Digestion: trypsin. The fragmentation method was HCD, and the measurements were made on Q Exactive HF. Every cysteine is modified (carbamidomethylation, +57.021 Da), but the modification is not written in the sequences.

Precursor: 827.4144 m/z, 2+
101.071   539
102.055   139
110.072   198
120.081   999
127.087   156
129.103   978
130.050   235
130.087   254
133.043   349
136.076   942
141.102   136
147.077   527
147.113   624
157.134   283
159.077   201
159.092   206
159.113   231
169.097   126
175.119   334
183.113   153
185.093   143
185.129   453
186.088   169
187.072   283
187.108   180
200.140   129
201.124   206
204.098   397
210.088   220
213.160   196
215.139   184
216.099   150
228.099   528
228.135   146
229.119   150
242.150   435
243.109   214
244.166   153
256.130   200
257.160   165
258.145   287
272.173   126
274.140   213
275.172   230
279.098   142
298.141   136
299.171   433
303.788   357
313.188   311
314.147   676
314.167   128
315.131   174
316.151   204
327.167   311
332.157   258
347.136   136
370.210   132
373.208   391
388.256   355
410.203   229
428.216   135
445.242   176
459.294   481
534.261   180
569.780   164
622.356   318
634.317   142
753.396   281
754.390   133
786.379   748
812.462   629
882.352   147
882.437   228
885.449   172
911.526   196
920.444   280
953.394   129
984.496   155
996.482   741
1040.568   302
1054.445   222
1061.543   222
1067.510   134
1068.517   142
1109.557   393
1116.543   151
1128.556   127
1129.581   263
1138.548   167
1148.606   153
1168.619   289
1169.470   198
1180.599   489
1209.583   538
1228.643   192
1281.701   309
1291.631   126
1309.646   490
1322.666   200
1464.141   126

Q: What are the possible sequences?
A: GTSVEALNEMYALQK
Probability correct: 99%
Alternatives: n/a

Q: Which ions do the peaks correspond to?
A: immonium Q (101.071), immonium E (102.055), y1-H2O (129.103), y1-NH3 (130.087), immonium Y (136.076), y1 (147.113), b2 (159.077), b3-H2O (228.099), y2-H2O (257.160), y2-NH3 (258.145), y2 (275.172), internal-SVE-H2O (298.141), internal-ALN (299.171), internal-ALQ (313.188), internal-SVE (316.151), b4-H2O (327.167), y3 (388.256), internal-EALN (428.216), y4 (459.294), y5 (622.356), y6 (753.396), y7 (882.437), y8 (996.482), y9 (1109.557), y10 (1180.599), y11-H2O (1291.631), y11 (1309.646)

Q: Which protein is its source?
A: Nesprin-1-like (LOC116308019, A0A6P8J3K3, Actinia tenebrosa), residues 1844 to 1858.